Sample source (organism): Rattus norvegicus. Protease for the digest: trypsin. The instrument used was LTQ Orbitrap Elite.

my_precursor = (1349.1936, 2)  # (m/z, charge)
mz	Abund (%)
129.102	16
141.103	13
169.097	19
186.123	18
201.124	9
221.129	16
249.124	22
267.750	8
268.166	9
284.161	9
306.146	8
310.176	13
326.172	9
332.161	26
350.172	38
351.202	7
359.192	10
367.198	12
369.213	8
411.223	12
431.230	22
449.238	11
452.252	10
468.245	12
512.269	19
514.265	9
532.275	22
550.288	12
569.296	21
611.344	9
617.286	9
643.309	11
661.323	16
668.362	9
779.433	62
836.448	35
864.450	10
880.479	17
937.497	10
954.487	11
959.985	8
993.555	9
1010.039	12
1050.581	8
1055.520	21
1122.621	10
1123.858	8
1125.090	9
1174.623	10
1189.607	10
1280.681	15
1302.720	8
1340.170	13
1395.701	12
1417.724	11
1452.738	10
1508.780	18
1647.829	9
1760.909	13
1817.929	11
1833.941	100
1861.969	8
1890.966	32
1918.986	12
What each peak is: 1833.941 -> y17, 779.433 -> y7, 350.172 -> b3, 836.448 -> a7, 1890.966 -> a17, 332.161 -> b3-18, 249.124 -> b2, 532.275 -> b5-18, 431.230 -> b4-18, 169.097 -> internal PA, 512.269 -> y4, 1508.780 -> y14, 880.479 -> y8, 129.102 -> y1-18, 661.323 -> b6-18, 221.129 -> a2, 1280.681 -> y12, 310.176 -> y2, 141.103 -> internal PA-28, 1340.170 -> precursor-18^2+, 411.223 -> y3, 1395.701 -> y13, 1918.986 -> b17, 550.288 -> b5, 1010.039 -> y18^2+, 1417.724 -> b12, 449.238 -> b4, 1817.929 -> b16, 864.450 -> b7, 1189.607 -> b10, 1122.621 -> y10, 1174.623 -> y21^2+, 268.166 -> internal PAV, 326.172 -> internal PEV, 993.555 -> y9, 201.124 -> internal TV, 611.344 -> y5, 1125.090 -> y20^2+, 1302.720 -> b11, 369.213 -> internal TPAV, 959.985 -> b17^2+
Suggested sequence: TFTVTEK[Carbamidomethyl]PEVIDASELTPAVTTYK
ID confidence: 0.75